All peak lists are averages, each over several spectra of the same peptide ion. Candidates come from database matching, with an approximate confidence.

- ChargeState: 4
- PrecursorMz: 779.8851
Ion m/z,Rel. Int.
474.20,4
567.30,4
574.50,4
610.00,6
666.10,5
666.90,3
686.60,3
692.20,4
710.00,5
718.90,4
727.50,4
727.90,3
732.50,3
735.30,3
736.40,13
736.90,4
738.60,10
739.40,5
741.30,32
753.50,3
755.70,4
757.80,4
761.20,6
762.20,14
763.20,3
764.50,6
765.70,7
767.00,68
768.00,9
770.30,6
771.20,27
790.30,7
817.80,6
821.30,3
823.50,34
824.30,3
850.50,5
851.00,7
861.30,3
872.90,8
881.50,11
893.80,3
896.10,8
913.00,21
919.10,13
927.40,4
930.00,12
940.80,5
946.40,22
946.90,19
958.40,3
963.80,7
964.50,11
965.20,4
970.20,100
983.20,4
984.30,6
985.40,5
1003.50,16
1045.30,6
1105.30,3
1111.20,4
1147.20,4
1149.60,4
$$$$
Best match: AHATGEVDDSKFNVLGGSIAYGHPFAATGAR (prob. 0.99)
Modifications: none | Bonds covered: 13 of 30 | Stretches of unproven order: A1-H2, G5-E6, V7-D9, S10-K11, N13-V14, G17-G22, P24-A26, A27-R31
Marked peaks: b(6) = 567.30 | b(14)(2+) = 736.40 | y(15)(2+) = 738.60 | y(22)(3+) = 741.30 | y(16)(2+) = 767.00 | y(8) = 790.30 | y(17)(2+) = 823.50 | b(26)(3+) = 881.50 | y(27)(3+) = 913.00 | y(9) = 927.40 | y(19)(2+) = 930.00 | y(28)(3+) = 946.90 | y(29)(3+) = 970.20 | y(20)(2+) = 1003.50

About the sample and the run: Organism of origin: Escherichia coli. Fragmentation type: CID. Fragment m/z values are accurate only to about 0.5.